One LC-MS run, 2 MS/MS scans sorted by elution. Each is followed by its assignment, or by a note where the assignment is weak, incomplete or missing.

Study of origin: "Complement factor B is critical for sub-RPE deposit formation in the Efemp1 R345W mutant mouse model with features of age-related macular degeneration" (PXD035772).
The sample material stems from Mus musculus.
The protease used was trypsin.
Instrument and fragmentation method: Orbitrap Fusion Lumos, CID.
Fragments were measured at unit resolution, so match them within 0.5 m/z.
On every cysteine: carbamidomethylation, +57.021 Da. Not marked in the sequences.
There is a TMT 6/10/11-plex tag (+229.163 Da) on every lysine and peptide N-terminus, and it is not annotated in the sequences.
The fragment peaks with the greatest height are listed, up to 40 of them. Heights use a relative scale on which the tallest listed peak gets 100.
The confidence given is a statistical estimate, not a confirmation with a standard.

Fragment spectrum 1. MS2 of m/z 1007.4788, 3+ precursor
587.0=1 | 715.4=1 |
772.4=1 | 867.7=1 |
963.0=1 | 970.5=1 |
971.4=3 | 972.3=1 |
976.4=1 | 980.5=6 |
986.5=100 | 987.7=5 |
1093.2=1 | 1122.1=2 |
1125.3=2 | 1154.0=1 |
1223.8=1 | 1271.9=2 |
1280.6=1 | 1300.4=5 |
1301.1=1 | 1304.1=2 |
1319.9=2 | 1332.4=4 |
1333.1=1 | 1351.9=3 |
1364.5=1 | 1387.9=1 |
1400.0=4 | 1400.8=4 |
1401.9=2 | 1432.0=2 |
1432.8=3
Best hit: QGPSGSSGERGPP[+15.9949]GPM[+15.9949]GPP[+15.9949]GLAGPP[+15.9949]GESGR (0.15) / QGPSGSSGERGPP[+15.9949]GP[+15.9949]MGPP[+15.9949]GLAGPP[+15.9949]GESGR (0.05) / QGPSGSSGERGP[+15.9949]P[+15.9949]GPMGPP[+15.9949]GLAGPP[+15.9949]GESGR (0.05) / anything else (0.75)
Fragment annotation (top candidate):
1332.4 y29²⁺
1351.9 b27²⁺

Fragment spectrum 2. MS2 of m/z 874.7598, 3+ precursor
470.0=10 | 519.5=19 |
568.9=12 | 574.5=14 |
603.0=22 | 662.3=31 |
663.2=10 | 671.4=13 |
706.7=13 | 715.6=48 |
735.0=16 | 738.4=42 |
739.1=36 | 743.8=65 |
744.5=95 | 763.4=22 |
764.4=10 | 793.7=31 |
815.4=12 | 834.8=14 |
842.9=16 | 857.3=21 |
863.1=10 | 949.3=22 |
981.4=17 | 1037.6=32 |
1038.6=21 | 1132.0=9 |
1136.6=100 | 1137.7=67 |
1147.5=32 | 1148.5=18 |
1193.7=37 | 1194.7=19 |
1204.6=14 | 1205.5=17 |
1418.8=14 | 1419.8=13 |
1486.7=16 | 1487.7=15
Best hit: TGP[+15.9949]P[+15.9949]GPP[+15.9949]GVVGPQGPTGETGPM[+15.9949]GER (0.20) / TGP[+15.9949]P[+15.9949]GPP[+15.9949]GVVGPQGPTGETGP[+15.9949]MGER (0.10) / anything else (0.70)
Fragment annotation (top candidate):
662.3 y6
763.4 y7
949.3 y9
1147.5 y11
574.5 y11²⁺
1204.6 y12
603.0 y12²⁺
715.6 y14²⁺
1486.7 y15
743.8 y15²⁺
793.7 y16²⁺
842.9 y17²⁺
671.4 b5
470.0 b8²⁺
1037.6 b9
519.5 b9²⁺
1136.6 b10
568.9 b10²⁺
1193.7 b11
1418.8 b13
738.4 b14²⁺
981.4 b19²⁺
1132.0 b22²⁺
735.0 y15-H2O²⁺
663.2 y6 M+1
764.4 y7 M+1
1038.6 b9 M+1
1137.7 b10 M+1
1148.5 y11 M+1
1194.7 b11 M+1
1419.8 b13 M+1
1487.7 y15 M+1